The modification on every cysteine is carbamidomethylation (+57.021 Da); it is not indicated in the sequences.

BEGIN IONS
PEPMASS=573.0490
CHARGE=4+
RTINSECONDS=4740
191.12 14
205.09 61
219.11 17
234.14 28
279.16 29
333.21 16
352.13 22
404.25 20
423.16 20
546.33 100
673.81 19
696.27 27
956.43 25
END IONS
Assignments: y2 = 234.14, y3 = 333.21, b3 = 352.13, y4 = 404.25, b4 = 423.16, y6 = 546.33, b11 2+ = 673.81, b6 = 696.27, b8 = 956.43
Interpretation: [Acetyl]-GDHAWSFLKDFLAGGVAAAVSK
Assignment confidence: 90%
Mods: acetylation on the N-terminus | Matched intensity: 70% | Observed mass: 2288.167 Da | Residues whose order the peaks leave open: G1-H3, W5-S6, F7-L8, K9-F11, L12-V16, S21-K22

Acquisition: Sample origin: Homo sapiens. Sample conditions: strain: HEK293T; material: cells; treatment: paclitaxel (mitotic arrest); time: mitosis; medium: DMEM with 10% fetal bovine serum; extract: anti-FLAG immunoprecipitation, in-gel digest. Cleaved with trypsin. Instrument = Q Exactive HF; fragmentation = HCD.